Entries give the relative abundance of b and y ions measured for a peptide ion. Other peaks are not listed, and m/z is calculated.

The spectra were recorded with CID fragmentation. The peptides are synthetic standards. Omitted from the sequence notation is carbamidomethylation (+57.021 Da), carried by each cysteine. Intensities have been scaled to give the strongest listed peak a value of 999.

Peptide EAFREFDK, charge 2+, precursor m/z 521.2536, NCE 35
```
mz[147.113]=22 "y1+";
mz[201.087]=25 "b2+";
mz[252.632]=1 "b4++";
mz[262.140]=167 "y2+";
mz[317.153]=1 "b5++";
mz[347.680]=17 "y5++";
mz[348.155]=17 "b3+";
mz[390.687]=2 "b6++";
mz[409.208]=291 "y3+";
mz[421.214]=148 "y6++";
mz[448.201]=22 "b7++";
mz[456.732]=551 "y7++";
mz[504.257]=91 "b4+";
mz[538.251]=66 "y4+";
mz[633.299]=267 "b5+";
mz[694.352]=72 "y5+";
mz[780.367]=250 "b6+";
mz[841.420]=150 "y6+";
mz[895.394]=999 "b7+";
mz[912.457]=28 "y7+"
```

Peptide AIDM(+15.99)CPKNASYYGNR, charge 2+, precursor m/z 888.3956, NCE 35
```
mz[289.162]=10 "y2+";
mz[300.155]=16 "b3+";
mz[346.183]=44 "y3+";
mz[416.688]=8 "b7++";
mz[447.191]=32 "b4+";
mz[509.228]=112 "b9++";
mz[509.247]=112 "y4+";
mz[536.762]=12 "y9++";
mz[585.289]=65 "y10++";
mz[607.221]=56 "b5+";
mz[634.276]=6 "b11++";
mz[665.304]=95 "y11++";
mz[672.310]=88 "y5+";
mz[704.274]=15 "b6+";
mz[715.808]=15 "b12++";
mz[738.822]=999 "y12++";
mz[744.318]=3 "b13++";
mz[759.342]=155 "y6+";
mz[796.335]=346 "y13++";
mz[801.340]=12 "b14++";
mz[830.379]=170 "y7+";
mz[832.369]=65 "b7+";
mz[852.877]=82 "y14++";
mz[944.422]=235 "y8+";
mz[946.412]=39 "b8+";
mz[1017.449]=36 "b9+";
mz[1072.517]=28 "y9+";
mz[1104.481]=19 "b10+";
mz[1169.570]=590 "y10+";
mz[1267.545]=35 "b11+";
mz[1329.600]=70 "y11+";
mz[1430.608]=47 "b12+";
mz[1487.629]=8 "b13+";
mz[1591.663]=8 "y13+";
mz[1601.672]=42 "b14+"
```

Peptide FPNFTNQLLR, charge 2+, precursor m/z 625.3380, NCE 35
```
mz[175.119]=3 "y1+";
mz[245.128]=66 "b2+";
mz[288.203]=55 "y2+";
mz[322.198]=1 "y5++";
mz[359.171]=79 "b3+";
mz[401.287]=55 "y3+";
mz[446.256]=11 "y7++";
mz[503.277]=44 "y8++";
mz[506.240]=61 "b4+";
mz[529.346]=58 "y4+";
mz[551.804]=999 "y9++";
mz[607.287]=94 "b5+";
mz[643.389]=174 "y5+";
mz[721.330]=23 "b6+";
mz[744.436]=485 "y6+";
mz[849.389]=15 "b7+";
mz[891.505]=267 "y7+";
mz[962.473]=17 "b8+";
mz[1005.548]=340 "y8+";
mz[1075.557]=27 "b9+";
mz[1102.600]=29 "y9+"
```

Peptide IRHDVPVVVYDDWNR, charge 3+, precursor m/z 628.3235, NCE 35
```
mz[175.119]=1 "y1+";
mz[261.643]=8 "b4++";
mz[270.192]=6 "b2+";
mz[289.162]=22 "y2+";
mz[295.638]=1 "y4++";
mz[311.177]=28 "b5++";
mz[353.151]=1 "y5++";
mz[359.703]=95 "b6++";
mz[407.251]=4 "b3+";
mz[409.238]=300 "b7++";
mz[434.683]=81 "y6++";
mz[458.772]=999 "b8++";
mz[475.241]=83 "y3+";
mz[484.217]=125 "y7++";
mz[508.306]=872 "b9++";
mz[522.278]=50 "b4+";
mz[533.751]=106 "y8++";
mz[583.285]=2 "y9++";
mz[589.838]=566 "b10++";
mz[590.268]=566 "y4+";
mz[621.347]=297 "b5+";
mz[631.812]=1 "y10++";
mz[647.351]=131 "b11++";
mz[681.346]=14 "y11++";
mz[705.295]=547 "y5+";
mz[718.399]=6 "b6+";
mz[738.859]=1 "y12++";
mz[797.904]=73 "b13++";
mz[807.389]=9 "y13++";
mz[817.468]=161 "b7+";
mz[854.926]=80 "b14++";
mz[868.358]=714 "y6+";
mz[885.440]=1 "y14++";
mz[916.536]=198 "b8+";
mz[967.427]=296 "y7+";
mz[1015.605]=87 "b9+";
mz[1066.495]=138 "y8+";
mz[1165.564]=10 "y9+";
mz[1262.616]=12 "y10+";
mz[1408.722]=1 "b12+"
```

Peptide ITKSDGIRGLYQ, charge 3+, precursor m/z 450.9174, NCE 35
```
mz[147.076]=162 "y1+";
mz[215.139]=47 "b2+";
mz[273.150]=125 "b5++";
mz[301.661]=2 "b6++";
mz[310.140]=170 "y2+";
mz[318.677]=2 "y5++";
mz[343.234]=4 "b3+";
mz[358.203]=18 "b7++";
mz[375.219]=7 "y6++";
mz[403.730]=47 "y7++";
mz[423.224]=6 "y3+";
mz[430.266]=40 "b4+";
mz[436.253]=578 "b8++";
mz[461.243]=3 "y8++";
mz[464.764]=13 "b9++";
mz[480.245]=14 "y4+";
mz[504.759]=5 "y9++";
mz[521.306]=999 "b10++";
mz[545.293]=28 "b5+";
mz[568.807]=93 "y10++";
mz[602.314]=16 "b6+";
mz[619.330]=106 "y11++";
mz[636.346]=108 "y5+";
mz[715.398]=6 "b7+";
mz[749.430]=2 "y6+";
mz[806.452]=38 "y7+";
mz[871.500]=1 "b8+";
mz[928.521]=7 "b9+";
mz[1008.511]=1 "y9+";
mz[1041.605]=1 "b10+"
```

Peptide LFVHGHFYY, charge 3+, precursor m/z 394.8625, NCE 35
```
mz[182.081]=396 "y1+";
mz[249.147]=18 "b4++";
mz[261.160]=66 "b2+";
mz[315.140]=2 "y4++";
mz[343.650]=1 "y5++";
mz[345.145]=63 "y2+";
mz[346.187]=71 "b6++";
mz[360.228]=6 "b3+";
mz[412.180]=21 "y6++";
mz[419.722]=332 "b7++";
mz[461.714]=490 "y7++";
mz[492.213]=37 "y3+";
mz[497.287]=4 "b4+";
mz[501.253]=999 "b8++";
mz[535.248]=475 "y8++";
mz[629.272]=1 "y4+";
mz[686.293]=14 "y5+";
mz[691.367]=20 "b6+";
mz[823.352]=7 "y6+";
mz[838.436]=42 "b7+"
```

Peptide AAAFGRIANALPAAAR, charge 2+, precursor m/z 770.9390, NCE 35
```
mz[246.156]=18 "y2+";
mz[317.193]=37 "y3+";
mz[361.187]=31 "b4+";
mz[388.230]=14 "y4+";
mz[418.208]=11 "b5+";
mz[436.741]=14 "b9++";
mz[472.259]=44 "b10++";
mz[484.288]=19 "y10++";
mz[485.283]=564 "y5+";
mz[528.801]=38 "b11++";
mz[562.338]=26 "y11++";
mz[574.310]=208 "b6+";
mz[577.327]=8 "b12++";
mz[590.849]=68 "y12++";
mz[598.367]=179 "y6+";
mz[612.846]=4 "b13++";
mz[648.365]=8 "b14++";
mz[664.383]=79 "y13++";
mz[669.404]=216 "y7+";
mz[687.394]=48 "b7+";
mz[699.902]=64 "y14++";
mz[735.420]=19 "y15++";
mz[758.431]=68 "b8+";
mz[783.447]=267 "y8+";
mz[854.484]=574 "y9+";
mz[872.474]=91 "b9+";
mz[943.511]=205 "b10+";
mz[967.568]=499 "y10+";
mz[1056.595]=999 "b11+";
mz[1123.669]=3 "y11+";
mz[1153.648]=13 "b12+";
mz[1180.691]=11 "y12+";
mz[1224.685]=98 "b13+";
mz[1295.722]=98 "b14+";
mz[1366.759]=280 "b15+"
```

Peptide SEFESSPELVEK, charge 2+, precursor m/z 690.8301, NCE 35
```
mz[217.082]=117 "b2+";
mz[276.155]=155 "y2+";
mz[357.705]=4 "y6++";
mz[364.150]=202 "b3+";
mz[375.224]=117 "y3+";
mz[401.221]=9 "y7++";
mz[444.737]=2 "y8++";
mz[488.308]=70 "y4+";
mz[493.193]=286 "b4+";
mz[509.259]=1 "y9++";
mz[580.225]=171 "b5+";
mz[582.793]=969 "y10++";
mz[617.350]=15 "y5+";
mz[647.314]=12 "y11++";
mz[667.257]=233 "b6+";
mz[714.403]=802 "y6+";
mz[764.310]=2 "b7+";
mz[801.435]=536 "y7+";
mz[888.467]=999 "y8+";
mz[893.352]=31 "b8+";
mz[1006.436]=105 "b9+";
mz[1017.510]=407 "y9+";
mz[1105.505]=325 "b10+";
mz[1164.578]=473 "y10+";
mz[1234.547]=112 "b11+"
```

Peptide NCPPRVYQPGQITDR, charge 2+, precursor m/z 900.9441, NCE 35
```
mz[275.081]=26 "b2+";
mz[290.146]=22 "y2+";
mz[372.134]=26 "b3+";
mz[391.194]=23 "y3+";
mz[393.709]=6 "y7++";
mz[444.213]=11 "b7++";
mz[457.738]=9 "y8++";
mz[469.186]=14 "b4+";
mz[504.278]=104 "y4+";
mz[508.243]=11 "b8++";
mz[539.270]=7 "y9++";
mz[585.280]=35 "b10++";
mz[588.804]=9 "y10++";
mz[625.287]=66 "b5+";
mz[632.336]=32 "y5+";
mz[649.309]=64 "b11++";
mz[689.358]=60 "y6+";
mz[705.851]=28 "b12++";
mz[715.381]=40 "y12++";
mz[724.356]=108 "b6+";
mz[756.375]=186 "b13++";
mz[763.907]=690 "y13++";
mz[786.410]=478 "y7+";
mz[813.888]=36 "b14++";
mz[843.923]=130 "y14++";
mz[887.419]=114 "b7+";
mz[914.469]=67 "y8+";
mz[1015.478]=506 "b8+";
mz[1077.532]=253 "y9+";
mz[1112.531]=13 "b9+";
mz[1169.552]=84 "b10+";
mz[1176.601]=261 "y10+";
mz[1297.611]=87 "b11+";
mz[1332.702]=4 "y11+";
mz[1410.695]=72 "b12+";
mz[1429.755]=11 "y12+";
mz[1511.742]=52 "b13+";
mz[1526.807]=3 "y13+";
mz[1626.769]=999 "b14+"
```

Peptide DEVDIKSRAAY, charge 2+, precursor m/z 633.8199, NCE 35
```
mz[182.081]=15 "y1+";
mz[245.077]=599 "b2+";
mz[253.118]=23 "y2+";
mz[284.148]=3 "y5++";
mz[324.155]=12 "y3+";
mz[344.145]=196 "b3+";
mz[348.195]=55 "y6++";
mz[350.679]=7 "b6++";
mz[394.195]=4 "b7++";
mz[404.737]=418 "y7++";
mz[459.172]=500 "b4+";
mz[462.251]=328 "y8++";
mz[472.246]=154 "b8++";
mz[480.257]=124 "y4+";
mz[507.764]=187 "b9++";
mz[511.785]=951 "y9++";
mz[543.283]=213 "b10++";
mz[567.289]=999 "y5+";
mz[572.256]=163 "b5+";
mz[576.306]=639 "y10++";
mz[695.383]=949 "y6+";
mz[700.351]=8 "b6+";
mz[787.383]=45 "b7+";
mz[808.468]=600 "y7+";
mz[923.495]=467 "y8+";
mz[943.484]=50 "b8+";
mz[1014.521]=34 "b9+";
mz[1022.563]=77 "y9+";
mz[1085.559]=32 "b10+"
```